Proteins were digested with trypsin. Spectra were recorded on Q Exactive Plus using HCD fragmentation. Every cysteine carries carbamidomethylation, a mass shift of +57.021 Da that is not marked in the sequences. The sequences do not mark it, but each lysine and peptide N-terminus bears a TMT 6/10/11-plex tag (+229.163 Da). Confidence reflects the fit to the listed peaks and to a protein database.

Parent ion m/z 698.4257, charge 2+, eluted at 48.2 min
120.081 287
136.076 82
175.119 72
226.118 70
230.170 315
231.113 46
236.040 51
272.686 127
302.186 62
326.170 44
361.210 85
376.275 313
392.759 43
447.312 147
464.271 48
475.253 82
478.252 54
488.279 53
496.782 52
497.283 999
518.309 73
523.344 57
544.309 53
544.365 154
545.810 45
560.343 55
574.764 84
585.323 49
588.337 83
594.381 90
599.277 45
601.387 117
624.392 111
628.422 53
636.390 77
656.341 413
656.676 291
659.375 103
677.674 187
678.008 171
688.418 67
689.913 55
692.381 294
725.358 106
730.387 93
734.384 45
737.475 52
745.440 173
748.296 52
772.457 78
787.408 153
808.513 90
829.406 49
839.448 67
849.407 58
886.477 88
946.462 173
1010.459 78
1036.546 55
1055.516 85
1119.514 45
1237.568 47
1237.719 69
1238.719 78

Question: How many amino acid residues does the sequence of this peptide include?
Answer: A total of 8 residues.

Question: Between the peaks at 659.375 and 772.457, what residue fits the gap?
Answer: The gap equals 113.082 and corresponds to leucine or isoleucine (L/I), which has a residue mass of 113.084.

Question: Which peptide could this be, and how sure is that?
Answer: {"MNIAITFK": "99%"}

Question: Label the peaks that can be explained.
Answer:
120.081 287 imm F
136.076 82 ?
175.119 72 ?
226.118 70 ?
230.170 315 intact tag
231.113 46 ?
236.040 51 ?
272.686 127 ?
302.186 62 ?
326.170 44 ?
361.210 85 b1
376.275 313 y1
392.759 43 ?
447.312 147 ?
464.271 48 ?
475.253 82 b2
478.252 54 ?
488.279 53 ?
496.782 52 ?
497.283 999 ?
518.309 73 ?
523.344 57 y2
544.309 53 ?
544.365 154 ?
545.810 45 ?
560.343 55 a3
574.764 84 ?
585.323 49 ?
588.337 83 b3
594.381 90 ?
599.277 45 ?
601.387 117 ?
624.392 111 y3
628.422 53 ?
636.390 77 ?
656.341 413 ?
656.676 291 ?
659.375 103 b4
677.674 187 ?
678.008 171 ?
688.418 67 ?
689.913 55 precursor-NH3(2+)
692.381 294 ?
725.358 106 ?
730.387 93 ?
734.384 45 ?
737.475 52 y4
745.440 173 ?
748.296 52 ?
772.457 78 b5
787.408 153 ?
808.513 90 y5
829.406 49 ?
839.448 67 ?
849.407 58 ?
886.477 88 ?
946.462 173 ?
1010.459 78 ?
1036.546 55 ?
1055.516 85 ?
1119.514 45 ?
1237.568 47 ?
1237.719 69 ?
1238.719 78 ?

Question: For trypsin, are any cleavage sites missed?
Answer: None present.